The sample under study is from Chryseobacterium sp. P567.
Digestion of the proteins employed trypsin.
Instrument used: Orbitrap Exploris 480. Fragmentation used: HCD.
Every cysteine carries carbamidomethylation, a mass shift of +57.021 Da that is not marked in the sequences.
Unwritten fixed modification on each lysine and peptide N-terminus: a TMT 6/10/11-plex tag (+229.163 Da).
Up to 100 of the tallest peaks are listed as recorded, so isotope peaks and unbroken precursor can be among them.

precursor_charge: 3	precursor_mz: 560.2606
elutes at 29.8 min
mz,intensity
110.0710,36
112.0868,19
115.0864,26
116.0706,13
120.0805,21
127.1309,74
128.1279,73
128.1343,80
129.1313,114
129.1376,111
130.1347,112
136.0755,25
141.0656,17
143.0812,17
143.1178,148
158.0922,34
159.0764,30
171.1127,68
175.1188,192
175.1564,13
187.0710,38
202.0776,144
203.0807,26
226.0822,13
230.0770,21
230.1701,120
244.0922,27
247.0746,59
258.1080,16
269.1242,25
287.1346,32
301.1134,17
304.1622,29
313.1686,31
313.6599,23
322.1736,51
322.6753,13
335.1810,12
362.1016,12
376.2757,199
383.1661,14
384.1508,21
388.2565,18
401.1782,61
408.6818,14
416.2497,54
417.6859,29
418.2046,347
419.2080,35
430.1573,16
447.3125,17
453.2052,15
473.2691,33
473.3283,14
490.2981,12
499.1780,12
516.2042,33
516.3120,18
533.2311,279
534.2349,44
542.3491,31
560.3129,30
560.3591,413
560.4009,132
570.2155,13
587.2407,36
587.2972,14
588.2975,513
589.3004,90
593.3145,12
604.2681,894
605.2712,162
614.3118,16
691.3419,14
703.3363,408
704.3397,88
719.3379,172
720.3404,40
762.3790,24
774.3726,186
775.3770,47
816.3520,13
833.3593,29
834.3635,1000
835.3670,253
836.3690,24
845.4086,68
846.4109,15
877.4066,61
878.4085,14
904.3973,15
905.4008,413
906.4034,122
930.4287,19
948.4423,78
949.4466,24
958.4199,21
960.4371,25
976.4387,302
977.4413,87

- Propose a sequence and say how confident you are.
  1. WGDMDAAVADNER: 99%

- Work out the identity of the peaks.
  834.36 -> b5 | 604.27 -> y5 | 588.30 -> b3 | 905.40 -> b6 | 703.34 -> y6 | 418.20 -> y3 | 976.44 -> b7 | 533.23 -> y4 | 835.37 -> b5 isotope | 175.12 -> y1 | 774.37 -> y7 | 719.34 -> b4 | 605.27 -> y5 isotope | 143.12 -> internal AV-CO | 906.40 -> b6 isotope | 230.17 -> tag ion | 129.13 -> reporter | 130.13 -> reporter | 129.14 -> reporter | 589.30 -> b3 isotope | 704.34 -> y6 isotope | 977.44 -> b7 isotope | 128.13 -> reporter | 948.44 -> a7 | 127.13 -> reporter | 128.13 -> reporter | 171.11 -> internal AV | 845.41 -> y8 | 877.41 -> a6 | 401.18 -> y3-NH3 | 247.07 -> internal DM | 416.25 -> b1 | 775.38 -> y7 isotope | 534.23 -> y4 isotope | 720.34 -> b4 isotope | 187.07 -> internal DA | 587.24 -> y5-NH3 | 419.21 -> y3 isotope | 158.09 -> y1-NH3 | 473.27 -> b2 | 516.20 -> y4-NH3 | 287.13 -> y2-NH3 | 159.08 -> internal DA-CO | 304.16 -> y2 | 244.09 -> internal NE | 115.09 -> internal AA-CO | 960.44 -> y9 | 949.45 -> a7 isotope | 836.37 -> b5 2nd isotope | 958.42 -> b7-H2O | 230.08 -> internal DN | 112.09 -> immonium R-NH3 | 388.26 -> a1 | 301.11 -> internal ADN | 143.08 -> internal AA | 258.11 -> internal DAA | 430.16 -> internal ADNE | 846.41 -> y8 isotope | 691.34 -> a4 | 878.41 -> a6 isotope | 816.35 -> b5-H2O | 226.08 -> internal NE-H2O | 362.10 -> internal DMD